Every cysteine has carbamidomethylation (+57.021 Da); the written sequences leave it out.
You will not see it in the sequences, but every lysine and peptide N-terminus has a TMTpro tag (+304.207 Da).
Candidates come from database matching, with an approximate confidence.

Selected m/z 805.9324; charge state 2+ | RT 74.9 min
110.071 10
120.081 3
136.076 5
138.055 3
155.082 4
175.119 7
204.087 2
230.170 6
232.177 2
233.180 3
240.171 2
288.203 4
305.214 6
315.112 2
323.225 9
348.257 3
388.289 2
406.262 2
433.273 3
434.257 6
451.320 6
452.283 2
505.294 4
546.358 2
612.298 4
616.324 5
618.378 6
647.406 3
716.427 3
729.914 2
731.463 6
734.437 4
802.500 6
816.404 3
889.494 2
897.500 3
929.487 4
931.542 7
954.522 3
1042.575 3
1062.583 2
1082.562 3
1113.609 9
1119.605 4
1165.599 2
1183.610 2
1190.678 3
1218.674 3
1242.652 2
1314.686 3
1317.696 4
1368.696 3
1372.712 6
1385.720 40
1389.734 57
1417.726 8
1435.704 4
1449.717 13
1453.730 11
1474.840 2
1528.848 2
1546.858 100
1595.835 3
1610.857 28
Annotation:
175.119: y1
434.257: b1
505.294: b2
618.378: b3
731.463: b4
802.500: b5
931.542: b6
1062.583: b7
1119.605: b8
1218.674: b9
616.324: y6-CH4SO
816.404: y8-CH4SO
929.487: y9-CH4SO
1042.575: y10-CH4SO
1113.609: y11-CH4SO
406.262: a1
1190.678: a9
1610.857: prec
305.214: intact tag
Likeliest peptide: EALLAEMGVAM(ox)R - 90%
Modifications: oxidation on M11
Monoisotopic mass: 1609.8492 Da
Precursor error: +0.6 ppm
Explained intensity: 25%
Bonds covered: 10 of 11

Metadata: The sample was obtained from Rattus norvegicus. Conditions of this sample: material: hippocampus; time: aged (70 weeks old at start); tmt mix: ethanol gavage and water gavage rats; fraction: 2. Digestion: trypsin. Analysis was carried out on Q Exactive HF.